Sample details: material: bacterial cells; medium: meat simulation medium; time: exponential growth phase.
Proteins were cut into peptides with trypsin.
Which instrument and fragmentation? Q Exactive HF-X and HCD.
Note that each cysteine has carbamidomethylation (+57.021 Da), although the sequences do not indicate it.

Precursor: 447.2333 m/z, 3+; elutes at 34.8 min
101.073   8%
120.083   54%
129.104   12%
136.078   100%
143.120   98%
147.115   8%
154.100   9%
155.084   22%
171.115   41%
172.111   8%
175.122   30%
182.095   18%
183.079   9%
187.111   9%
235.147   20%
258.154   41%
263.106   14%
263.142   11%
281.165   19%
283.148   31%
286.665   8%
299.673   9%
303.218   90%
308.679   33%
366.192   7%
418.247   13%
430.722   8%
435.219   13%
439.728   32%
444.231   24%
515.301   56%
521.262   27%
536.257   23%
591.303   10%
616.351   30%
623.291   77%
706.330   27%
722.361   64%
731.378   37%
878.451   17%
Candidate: QAVYFDTPDKR
Match probability: 99%
Precursor mass error: +15.8 ppm | Share of listed intensity explained: 76% | Backbone bonds with an ion: 8 of 10 | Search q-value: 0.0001 | Precursor neutral mass: 1338.678 Da | Residues whose order the peaks leave open: Q1-V3
Identified fragments: a1 101.07 | immonium F 120.08 | immonium Y 136.08 | int(AV-CO) 143.12 | int(AV) 171.12 | a2 172.11 | y1 175.12 | b2-H2O 182.10 | b2-NH3 183.08 | int(VY-CO) 235.15 | y4++ 258.15 | int(FD) 263.11 | int(VY) 263.14 | b3-H2O 281.17 | y5-H2O++ 299.67 | y2 303.22 | y5++ 308.68 | y6++ 366.19 | y3 418.25 | y7-H2O++ 430.72 | y7++ 439.73 | b4-H2O 444.23 | y4 515.30 | y8++ 521.26 | b5-H2O 591.30 | y5 616.35 | b6-H2O 706.33 | y6 731.38 | y7 878.45